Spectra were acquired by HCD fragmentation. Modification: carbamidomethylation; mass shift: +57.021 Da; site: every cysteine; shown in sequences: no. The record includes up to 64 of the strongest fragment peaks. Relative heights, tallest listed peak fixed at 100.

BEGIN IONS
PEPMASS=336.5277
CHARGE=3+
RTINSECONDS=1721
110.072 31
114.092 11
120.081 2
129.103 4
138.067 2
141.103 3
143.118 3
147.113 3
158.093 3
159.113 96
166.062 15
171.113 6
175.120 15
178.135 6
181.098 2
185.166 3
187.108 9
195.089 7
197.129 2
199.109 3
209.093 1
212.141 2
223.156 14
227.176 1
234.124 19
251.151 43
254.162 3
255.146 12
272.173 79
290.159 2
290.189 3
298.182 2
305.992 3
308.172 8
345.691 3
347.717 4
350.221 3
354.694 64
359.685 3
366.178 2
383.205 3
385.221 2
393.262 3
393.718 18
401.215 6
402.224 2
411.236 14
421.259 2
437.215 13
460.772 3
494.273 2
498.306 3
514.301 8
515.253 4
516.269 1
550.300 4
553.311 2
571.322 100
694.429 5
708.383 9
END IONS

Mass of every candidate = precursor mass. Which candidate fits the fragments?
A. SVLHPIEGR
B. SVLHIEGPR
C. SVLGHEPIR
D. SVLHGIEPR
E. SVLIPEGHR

Answer: D (SVLHGIEPR). Looking at matched b and y ions, we get 8 for A, 8 for B, 8 for C, 11 for D and 6 for E.

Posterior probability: 0.99
Fragment ions: 175.120 y1+; 272.173 y2+; 401.215 y3+; 514.301 y4+; 571.322 y5+; 708.383 y6+; 354.694 y6++; 411.236 y7++; 460.772 y8++; 187.108 b2+; 494.273 b5+; 158.093 y1-NH3+; 254.162 y2-H2O+; 255.146 y2-NH3+; 383.205 y3-H2O+; 553.311 y5-H2O+; 345.691 y6-H2O++; 159.113 a2+; 143.118 GI-CO internal; 171.113 GI internal; 195.089 HG internal; 223.156 LH-CO internal; 251.151 LH internal; 308.172 LHG internal; 350.221 VLH internal; 421.259 LHGI internal; 437.215 HGIE internal; 110.072 imm(H)